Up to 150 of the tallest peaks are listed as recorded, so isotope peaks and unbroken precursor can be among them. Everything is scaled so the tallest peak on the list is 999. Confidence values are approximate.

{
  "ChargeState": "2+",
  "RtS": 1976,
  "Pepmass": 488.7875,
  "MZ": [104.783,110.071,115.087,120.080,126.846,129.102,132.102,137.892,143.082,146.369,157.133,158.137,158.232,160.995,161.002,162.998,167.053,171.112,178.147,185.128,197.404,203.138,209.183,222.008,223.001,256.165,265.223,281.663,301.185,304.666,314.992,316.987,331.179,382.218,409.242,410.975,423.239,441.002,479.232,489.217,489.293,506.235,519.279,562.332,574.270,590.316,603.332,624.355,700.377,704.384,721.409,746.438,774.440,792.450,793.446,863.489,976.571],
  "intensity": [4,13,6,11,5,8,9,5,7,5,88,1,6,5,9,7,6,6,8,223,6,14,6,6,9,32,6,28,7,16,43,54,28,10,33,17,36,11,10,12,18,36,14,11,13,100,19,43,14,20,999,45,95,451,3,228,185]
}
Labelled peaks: 110.071 immonium H, 115.087 int(AA-28), 132.102 y1, 143.082 int(AA), 157.133 a2, 158.137 a2 13C, 185.128 b2, 203.138 y2, 256.165 b3, 382.218 int(PQR), 423.239 b8(2+), 519.279 int(PQRH), 590.316 int(PQRHA), 624.355 y5, 704.384 y6-17, 721.409 y6, 746.438 a7, 774.440 b7, 792.450 y7, 793.446 y7 13C, 863.489 y8, 976.571 p
Proposed peptide: LAAPQRHAL
Est. probability: 0.99
Formula: C43H73N15O11
Calculated mass: 975.5614 Da
Precursor error: -1.0 ppm
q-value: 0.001
Measured neutral mass: 975.560 Da
Residues the ladder does not order: Q5-H7

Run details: Sampled organism(s): Homo sapiens. Conditions of this sample: strain: CD4.221 HLA-C*03:03 transfectant; material: B cell line cells; treatment: HIV-1 NL4-3 infection; extract: HLA class I-bound peptides (W6/32 immunoprecipitation). Peptides analyzed as is, no protease digest. Data acquired on Orbitrap Fusion Lumos.